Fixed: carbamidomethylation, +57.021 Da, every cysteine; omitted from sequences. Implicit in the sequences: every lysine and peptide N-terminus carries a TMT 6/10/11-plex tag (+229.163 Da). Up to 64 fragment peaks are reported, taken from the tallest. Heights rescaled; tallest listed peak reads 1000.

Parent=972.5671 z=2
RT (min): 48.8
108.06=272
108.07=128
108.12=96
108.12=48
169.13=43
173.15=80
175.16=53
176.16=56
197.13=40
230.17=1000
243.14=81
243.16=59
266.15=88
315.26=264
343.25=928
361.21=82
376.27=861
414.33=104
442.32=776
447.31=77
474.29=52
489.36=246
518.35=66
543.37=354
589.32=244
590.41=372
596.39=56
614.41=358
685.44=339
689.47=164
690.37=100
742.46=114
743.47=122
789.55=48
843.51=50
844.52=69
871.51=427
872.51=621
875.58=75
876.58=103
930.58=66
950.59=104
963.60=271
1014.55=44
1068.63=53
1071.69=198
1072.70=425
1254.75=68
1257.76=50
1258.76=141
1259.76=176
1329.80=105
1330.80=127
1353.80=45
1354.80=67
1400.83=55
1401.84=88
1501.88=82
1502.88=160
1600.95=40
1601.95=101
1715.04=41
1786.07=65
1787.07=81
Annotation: 376.27 is y1 | 447.31 is y2 | 518.35 is y3 | 930.58 is y7 | 361.21 is b1 | 474.29 is b2 | 589.32 is b3 | 690.37 is b4 | 1014.55 is b7 | 614.41 is y4-NH3 | 230.17 is cleaved tag
Putative IDs:
1. MLDTPINPTTLAAK, 0.99
PTMs: only the fixed ones
Chemical formula: C81[13C]8H152N18[15N]2O25S
Calculated monoisotopic mass: 1943.1167 Da
Error: +1.5 ppm
Measured neutral mass: 1943.120 Da
Residues whose order the peaks leave open: P5-N7, P8-L11
Probably co-isolated: LVTAAGEPVSVVTLK (2+, m/z 971.61): 442.32 is b2 | 489.36 is y2 | 543.37 is b3 | 590.41 is y3 | 685.44 is b5 | 689.47 is y4 | 742.46 is b6 | 871.51 is b7 | 875.58 is y6 | 1071.69 is y8 | 1257.76 is y10

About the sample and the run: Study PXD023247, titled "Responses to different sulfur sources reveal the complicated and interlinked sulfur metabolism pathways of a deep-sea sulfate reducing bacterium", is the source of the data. Sample from Oceanidesulfovibrio marinus. Sample details: run type: fraction series; strain: CS1; material: cells. The digest was prepared with trypsin. Fragmentation: HCD; instrument: Q Exactive Plus.